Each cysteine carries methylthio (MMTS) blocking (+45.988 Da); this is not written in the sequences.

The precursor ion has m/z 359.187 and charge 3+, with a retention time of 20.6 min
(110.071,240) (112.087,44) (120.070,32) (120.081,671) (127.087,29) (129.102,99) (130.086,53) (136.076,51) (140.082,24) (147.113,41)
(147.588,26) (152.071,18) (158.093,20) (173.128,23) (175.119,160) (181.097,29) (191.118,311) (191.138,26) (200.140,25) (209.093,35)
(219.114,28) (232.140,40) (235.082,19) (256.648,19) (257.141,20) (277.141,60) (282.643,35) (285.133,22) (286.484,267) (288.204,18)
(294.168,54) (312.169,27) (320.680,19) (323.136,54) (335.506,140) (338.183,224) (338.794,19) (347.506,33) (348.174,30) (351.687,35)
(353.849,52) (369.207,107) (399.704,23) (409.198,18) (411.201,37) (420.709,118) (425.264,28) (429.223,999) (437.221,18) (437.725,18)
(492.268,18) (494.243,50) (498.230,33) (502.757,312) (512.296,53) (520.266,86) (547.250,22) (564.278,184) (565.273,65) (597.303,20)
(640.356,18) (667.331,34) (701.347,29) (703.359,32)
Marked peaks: 175.119 (y1+) | 338.183 (y2+) | 564.278 (y4+) | 282.643 (y4++) | 429.223 (y6++) | 286.484 (y6+++) | 502.757 (y7++) | 335.506 (y7+++) | 219.114 (b2+) | 158.093 (y1-NH3+) | 547.250 (y4-NH3+) | 703.359 (y5-NH3+) | 351.687 (y5-H2O++) | 420.709 (y6-NH3++) | 494.243 (y7-NH3++) | 191.118 (a2+) | 257.141 (internal FH-CO) | 285.133 (internal FH) | 294.168 (internal HR) | 520.266 (internal HRPE) | 110.071 (Imm-H) | 112.087 (Imm-R-NH3) | 120.081 (Imm-F) | 136.076 (Imm-Y)
Best match: AFHRPEYR
Certainty: probable, 95%
Modifications: none
Elemental formula: C49H70N16O12
Theoretical neutral mass: 1074.5359 Da
Matched intensity: 75%
Bond coverage: 5 of 7
From protein: Plasma kallikrein (Klkb1, P14272)
Protein positions: 156-163
Taxon: Rattus norvegicus
Order not fixed by the main ion series: H3-R4, P5-E6

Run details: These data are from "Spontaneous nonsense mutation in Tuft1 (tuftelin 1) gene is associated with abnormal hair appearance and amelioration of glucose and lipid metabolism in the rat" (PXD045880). Origin (species): Rattus norvegicus. Conditions of this sample: strain: BXH6 recombinant inbred; material: liver; genotype: wild type. Protease for the digest: trypsin. The fragmentation method was HCD, and the measurements were made on Orbitrap Exploris 480.